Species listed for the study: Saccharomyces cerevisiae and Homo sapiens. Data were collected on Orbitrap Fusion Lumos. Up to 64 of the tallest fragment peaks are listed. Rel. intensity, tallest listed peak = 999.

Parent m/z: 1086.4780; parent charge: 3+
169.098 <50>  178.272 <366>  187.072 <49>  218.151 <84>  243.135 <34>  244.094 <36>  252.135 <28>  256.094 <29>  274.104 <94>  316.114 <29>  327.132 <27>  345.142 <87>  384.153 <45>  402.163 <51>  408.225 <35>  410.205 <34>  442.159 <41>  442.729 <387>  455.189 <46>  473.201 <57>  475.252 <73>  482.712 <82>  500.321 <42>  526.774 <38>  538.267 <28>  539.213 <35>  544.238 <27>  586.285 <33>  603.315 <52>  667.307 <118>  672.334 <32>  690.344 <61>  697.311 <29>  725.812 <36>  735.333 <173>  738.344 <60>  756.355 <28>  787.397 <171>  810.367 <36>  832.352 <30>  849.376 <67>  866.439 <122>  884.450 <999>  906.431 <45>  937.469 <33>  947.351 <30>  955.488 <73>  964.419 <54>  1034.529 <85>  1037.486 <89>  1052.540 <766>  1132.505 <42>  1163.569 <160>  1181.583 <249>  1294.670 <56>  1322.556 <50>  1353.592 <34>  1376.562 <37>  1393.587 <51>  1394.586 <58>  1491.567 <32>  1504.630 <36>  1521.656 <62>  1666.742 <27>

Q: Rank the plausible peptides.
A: GEGES[+79.9663]PPVNGTDEAAGATGDAIEPAPPSQGAEAK [99%]

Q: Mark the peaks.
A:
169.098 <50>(internal-PA)  178.272 <366>(?)  187.072 <49>(b2)  218.151 <84>(y2)  243.135 <34>(internal-IE)  244.094 <36>(b3)  252.135 <28>(?)  256.094 <29>(internal-GTD-H2O)  274.104 <94>(internal-GTD)  316.114 <29>(internal-EGE)  327.132 <27>(?)  345.142 <87>(internal-ATGD)  384.153 <45>(?)  402.163 <51>(?)  408.225 <35>(internal-PPVN)  410.205 <34>(internal-PPSQ)  442.159 <41>(b5-H3PO4)  442.729 <387>(y9++)  455.189 <46>(?)  473.201 <57>(?)  475.252 <73>(y5)  482.712 <82>(?)  500.321 <42>(?)  526.774 <38>(y11++)  538.267 <28>(internal-PPSQGA)  539.213 <35>(b6-H3PO4)  544.238 <27>(?)  586.285 <33>(y6-NH3)  603.315 <52>(y6)  667.307 <118>(?)  672.334 <32>(y7-H2O)  690.344 <61>(y7)  697.311 <29>(?)  725.812 <36>(?)  735.333 <173>(b8-H3PO4)  738.344 <60>(?)  756.355 <28>(?)  787.397 <171>(y8)  810.367 <36>(?)  832.352 <30>(?)  849.376 <67>(b9-H3PO4)  866.439 <122>(y9-H2O)  884.450 <999>(y9)  906.431 <45>(?)  937.469 <33>(y10-H2O)  947.351 <30>(b9)  955.488 <73>(y10)  964.419 <54>(?)  1034.529 <85>(y11-H2O)  1037.486 <89>(?)  1052.540 <766>(y11)  1132.505 <42>(?)  1163.569 <160>(y12-H2O)  1181.583 <249>(y12)  1294.670 <56>(y13)  1322.556 <50>(b14-H3PO4)  1353.592 <34>(?)  1376.562 <37>(?)  1393.587 <51>(b15-H3PO4)  1394.586 <58>(b15-H3PO4 isotope)  1491.567 <32>(b15)  1504.630 <36>(?)  1521.656 <62>(b17-H3PO4)  1666.742 <27>(?)

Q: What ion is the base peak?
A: Peak at m/z 884.450, assigned y9: the last 9 residues (PPSQGAEAK), charge 1+.